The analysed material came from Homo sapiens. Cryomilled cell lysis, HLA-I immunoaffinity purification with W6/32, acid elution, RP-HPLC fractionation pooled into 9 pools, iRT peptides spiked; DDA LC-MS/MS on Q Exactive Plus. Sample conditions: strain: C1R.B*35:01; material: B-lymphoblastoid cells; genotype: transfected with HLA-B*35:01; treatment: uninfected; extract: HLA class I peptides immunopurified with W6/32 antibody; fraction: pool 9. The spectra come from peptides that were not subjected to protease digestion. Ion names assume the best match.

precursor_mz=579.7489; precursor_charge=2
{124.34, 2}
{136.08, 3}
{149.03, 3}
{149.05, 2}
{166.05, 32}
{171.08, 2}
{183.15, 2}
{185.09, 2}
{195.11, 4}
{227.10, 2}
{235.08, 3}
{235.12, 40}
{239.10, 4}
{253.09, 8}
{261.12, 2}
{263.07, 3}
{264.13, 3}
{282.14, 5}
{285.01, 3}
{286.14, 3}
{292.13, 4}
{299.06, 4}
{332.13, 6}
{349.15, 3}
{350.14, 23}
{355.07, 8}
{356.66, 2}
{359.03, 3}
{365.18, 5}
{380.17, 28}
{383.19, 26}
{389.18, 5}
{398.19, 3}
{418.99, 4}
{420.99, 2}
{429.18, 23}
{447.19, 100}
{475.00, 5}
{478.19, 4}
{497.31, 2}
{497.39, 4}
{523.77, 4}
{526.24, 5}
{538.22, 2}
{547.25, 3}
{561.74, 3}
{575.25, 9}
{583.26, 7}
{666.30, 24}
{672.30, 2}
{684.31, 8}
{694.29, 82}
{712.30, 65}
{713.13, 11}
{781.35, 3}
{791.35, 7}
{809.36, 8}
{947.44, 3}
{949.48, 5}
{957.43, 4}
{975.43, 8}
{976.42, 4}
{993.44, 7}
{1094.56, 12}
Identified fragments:
  166.05 y1
  253.09 y2
  350.14 y3
  447.19 y4
  235.12 b2
  398.19 b3
  526.24 b4
  583.26 b5
  712.30 b6
  356.66 b6 2+
  809.36 b7
  993.44 b9
  235.08 y2-H2O
  286.14 y3-CH4SO
  332.13 y3-H2O
  383.19 y4-CH4SO
  429.18 y4-H2O
  957.43 y9-CH4SO
  380.17 b3-H2O
  694.29 b6-H2O
  791.35 b7-H2O
  975.43 b9-H2O
  976.42 b9-NH3
  684.31 a6
  185.09 int(PS)
  195.11 int(PP)
  227.10 int(EP)
  261.12 int(PY)
  264.13 int(YQ-CO)
  282.14 int(PPS)
  292.13 int(YQ)
  349.15 int(YQG)
  389.18 int(PYQ)
  478.19 int(YQGE)
  575.25 int(PYQGE)
  672.30 int(PYQGEP)
  136.08 imm Y
ID: HPYQGEPPSM[Oxidation]
Confidence in the match: very strong, 99%
Mods: oxidation on M10
Monoisotopic mass: 1157.4812 Da
Mass error: +1.8 ppm
From protein: Kelch-like protein 42 (KLHL42, Q9P2K6)
Protein positions: 210-219
Measured neutral mass: 1157.483 Da
Order taken from the database: H1-P2